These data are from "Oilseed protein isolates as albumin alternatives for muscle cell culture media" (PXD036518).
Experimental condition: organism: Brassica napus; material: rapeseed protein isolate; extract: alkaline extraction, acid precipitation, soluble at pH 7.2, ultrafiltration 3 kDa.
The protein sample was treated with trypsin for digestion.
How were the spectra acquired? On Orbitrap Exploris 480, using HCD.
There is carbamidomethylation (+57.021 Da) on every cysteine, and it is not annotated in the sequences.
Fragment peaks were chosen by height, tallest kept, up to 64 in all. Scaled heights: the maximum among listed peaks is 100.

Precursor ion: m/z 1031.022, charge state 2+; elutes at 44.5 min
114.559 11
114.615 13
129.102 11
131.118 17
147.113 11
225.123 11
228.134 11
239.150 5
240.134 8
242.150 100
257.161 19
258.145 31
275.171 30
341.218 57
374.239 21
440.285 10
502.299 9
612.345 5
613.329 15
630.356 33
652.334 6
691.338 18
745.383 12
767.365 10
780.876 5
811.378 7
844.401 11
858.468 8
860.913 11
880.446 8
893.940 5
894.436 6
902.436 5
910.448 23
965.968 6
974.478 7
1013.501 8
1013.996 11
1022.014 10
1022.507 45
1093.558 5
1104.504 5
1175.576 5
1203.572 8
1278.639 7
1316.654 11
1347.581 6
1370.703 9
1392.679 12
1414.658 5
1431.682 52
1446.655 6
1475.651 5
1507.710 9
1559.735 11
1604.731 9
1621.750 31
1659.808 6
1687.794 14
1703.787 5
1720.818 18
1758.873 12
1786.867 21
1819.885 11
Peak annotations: 147.113 is y1 +K, 275.171 is y2 +Q, 374.239 is y3 +V, 502.299 is y4 +Q, 630.356 is y5 +Q, 745.383 is y6 +D, 858.468 is y7 +L, 1370.703 is y12, 1507.710 is y13 +D(+21.98), 1621.750 is y14 +N, 811.378 is y14(2+), 1720.818 is y15 +V, 860.913 is y15(2+), 1819.885 is y16 +V, 910.448 is y16(2+), 974.478 is y17(2+) +Q, 242.150 is b2 +IQ, 341.218 is b3 +V, 440.285 is b4 +V, 691.338 is b6 +ND(+21.98), 1104.504 is b10, 1203.572 is b11 +V, 1316.654 is b12 +L, 1431.682 is b13 +D, 1559.735 is b14 +Q, 1687.794 is b15 +Q, 1786.867 is b16 +V, 129.102 is y1-18, 257.161 is y2-18, 258.145 is y2-17, 613.329 is y5-17, 1604.731 is y14-17, 1703.787 is y15-17, 965.968 is y17-17(2+), 225.123 is b2-17, 1414.658 is b13-17, 1175.576 is a11, 1659.808 is a15, 1758.873 is a16, 1022.014 is parent-18(2+), 1022.507 is parent-17(2+), 228.134 is internal-QV
First choice: IQVVNDNGQNVLDQQVQK, carrying a sodium ion in place of a proton (+21.982 Da) at an undetermined site
Certainty: probable, 90%